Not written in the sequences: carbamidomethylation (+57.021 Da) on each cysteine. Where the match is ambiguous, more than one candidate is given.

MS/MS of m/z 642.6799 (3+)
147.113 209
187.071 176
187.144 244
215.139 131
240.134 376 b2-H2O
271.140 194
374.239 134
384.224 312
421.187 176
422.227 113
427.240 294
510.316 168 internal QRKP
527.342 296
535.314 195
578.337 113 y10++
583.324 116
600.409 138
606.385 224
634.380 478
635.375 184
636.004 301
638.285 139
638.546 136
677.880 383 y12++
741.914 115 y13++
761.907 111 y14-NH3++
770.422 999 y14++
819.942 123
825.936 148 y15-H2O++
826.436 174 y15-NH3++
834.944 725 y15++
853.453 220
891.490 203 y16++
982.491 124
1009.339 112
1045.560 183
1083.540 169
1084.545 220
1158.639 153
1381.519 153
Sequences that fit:
  [Carbamyl]-TLEGQAQETAVAQRKPR: 90%
Modifications: carbamylation on the N-terminus; Chemical formula: C79H136N28O28; Mass error: +5.2 ppm; Matched intensity: 38%; Protein match: Protein AHNAK2 (AHNAK2, Q8IVF2); Protein positions: 423-439; Organism: Homo sapiens

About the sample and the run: Sample organism: Homo sapiens. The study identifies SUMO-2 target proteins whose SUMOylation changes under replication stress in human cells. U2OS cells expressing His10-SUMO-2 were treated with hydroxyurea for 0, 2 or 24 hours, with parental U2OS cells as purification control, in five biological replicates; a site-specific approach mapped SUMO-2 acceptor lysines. Conditions of this sample: strain: U2OS; treatment: hydroxyurea; time: 2 h; extract: His10-SUMO-2 conjugate purification (denaturing). The digesting enzyme was trypsin. Which fragmentation method? HCD.